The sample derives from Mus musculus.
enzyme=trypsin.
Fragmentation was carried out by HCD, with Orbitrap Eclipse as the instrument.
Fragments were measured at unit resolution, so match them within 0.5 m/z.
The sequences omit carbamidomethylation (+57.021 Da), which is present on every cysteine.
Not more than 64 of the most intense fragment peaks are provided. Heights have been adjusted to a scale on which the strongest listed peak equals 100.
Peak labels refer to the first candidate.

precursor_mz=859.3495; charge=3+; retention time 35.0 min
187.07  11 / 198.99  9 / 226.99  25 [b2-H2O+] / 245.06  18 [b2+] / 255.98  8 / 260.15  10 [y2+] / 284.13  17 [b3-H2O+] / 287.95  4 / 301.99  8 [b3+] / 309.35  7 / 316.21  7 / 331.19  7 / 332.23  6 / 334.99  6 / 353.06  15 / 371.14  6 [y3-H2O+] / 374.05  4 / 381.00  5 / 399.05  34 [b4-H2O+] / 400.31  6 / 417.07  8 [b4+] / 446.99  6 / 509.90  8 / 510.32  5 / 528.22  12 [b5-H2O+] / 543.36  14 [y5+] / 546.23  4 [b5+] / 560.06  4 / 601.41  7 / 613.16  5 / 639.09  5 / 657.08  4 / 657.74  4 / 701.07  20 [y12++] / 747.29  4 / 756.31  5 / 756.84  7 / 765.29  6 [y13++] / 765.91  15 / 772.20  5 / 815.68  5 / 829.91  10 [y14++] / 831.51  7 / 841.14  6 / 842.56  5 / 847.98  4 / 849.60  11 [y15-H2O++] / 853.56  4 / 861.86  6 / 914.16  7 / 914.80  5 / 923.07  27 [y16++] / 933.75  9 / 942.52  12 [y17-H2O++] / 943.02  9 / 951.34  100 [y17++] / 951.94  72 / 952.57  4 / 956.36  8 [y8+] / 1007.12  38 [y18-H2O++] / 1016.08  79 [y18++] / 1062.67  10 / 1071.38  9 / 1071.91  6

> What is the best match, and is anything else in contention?
EDGDEEGEGEEAEDEEQRGPELK - secure

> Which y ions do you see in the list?
y2, y5, y8, y12, y13, y14, y16, y17 and y18.